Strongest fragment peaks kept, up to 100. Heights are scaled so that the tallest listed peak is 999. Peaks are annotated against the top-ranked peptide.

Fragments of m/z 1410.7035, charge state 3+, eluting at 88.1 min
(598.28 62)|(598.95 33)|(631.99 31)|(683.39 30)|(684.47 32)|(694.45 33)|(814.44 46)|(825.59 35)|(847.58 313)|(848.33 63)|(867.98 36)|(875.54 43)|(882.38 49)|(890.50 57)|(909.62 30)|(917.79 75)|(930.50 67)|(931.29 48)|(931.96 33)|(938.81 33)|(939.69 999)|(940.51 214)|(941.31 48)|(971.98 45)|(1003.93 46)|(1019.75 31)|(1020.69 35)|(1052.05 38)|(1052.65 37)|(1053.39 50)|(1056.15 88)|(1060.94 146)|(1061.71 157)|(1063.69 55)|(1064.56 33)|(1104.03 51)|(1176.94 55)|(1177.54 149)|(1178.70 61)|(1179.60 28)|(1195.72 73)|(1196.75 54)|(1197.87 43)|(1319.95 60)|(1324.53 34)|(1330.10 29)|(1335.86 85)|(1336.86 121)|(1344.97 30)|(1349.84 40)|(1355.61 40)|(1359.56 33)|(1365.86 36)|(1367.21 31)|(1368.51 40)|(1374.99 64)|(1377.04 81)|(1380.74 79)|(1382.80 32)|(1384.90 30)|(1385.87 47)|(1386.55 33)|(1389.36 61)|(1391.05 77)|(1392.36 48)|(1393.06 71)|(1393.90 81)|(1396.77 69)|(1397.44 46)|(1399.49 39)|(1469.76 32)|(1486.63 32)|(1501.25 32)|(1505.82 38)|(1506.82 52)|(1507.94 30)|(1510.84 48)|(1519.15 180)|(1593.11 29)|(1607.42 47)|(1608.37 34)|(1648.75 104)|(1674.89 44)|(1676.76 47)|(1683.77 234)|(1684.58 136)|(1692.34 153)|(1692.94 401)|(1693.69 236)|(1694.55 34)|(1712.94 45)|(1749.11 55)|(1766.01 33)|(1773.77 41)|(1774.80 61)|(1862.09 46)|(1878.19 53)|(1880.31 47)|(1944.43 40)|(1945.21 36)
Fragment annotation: y6 (684.47); y7 (847.58); y14 (1505.82); y38^3 (1335.86); b11 (1195.72); b13 (1365.86); b18^2 (939.69); b21^2 (1060.94); b29^2 (1506.82); b33^2 (1692.34); b11-H2O or y22^2 (1177.54); b33-NH3^2 or b33-H2O^2 (1683.77); b11+i (1196.75)
Potential peptides:
  KPRPTRAEGSDVANAVLDGADC[Carbamidomethyl]IMLSGETAKGDYPLEAVR 0.90
Elemental formula: C178H293N53O62S2
Cleavages seen: 9 of 39
From protein: Pyruvate kinase PKM (Pkm, P52480)
Residues: 337-376
Stretches of unproven order: K1-P2, R3-D11, V12-A13, N14-D18, G19-D21, C22-S26, G27-T29, A30-D33, P35-R40

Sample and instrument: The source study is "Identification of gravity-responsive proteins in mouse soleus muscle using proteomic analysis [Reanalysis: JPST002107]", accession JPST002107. Species: Mus musculus. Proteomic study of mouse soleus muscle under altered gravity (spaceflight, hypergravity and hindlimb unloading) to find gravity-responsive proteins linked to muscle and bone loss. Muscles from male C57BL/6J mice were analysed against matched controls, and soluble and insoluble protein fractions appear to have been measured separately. Conditions of this sample: strain: C57BL/6J; material: soleus muscle; treatment: hypergravity. For digestion, trypsin was used. Instrument of acquisition: LTQ Orbitrap Elite. Low-resolution MS/MS; allow 0.5 m/z on fragment masses.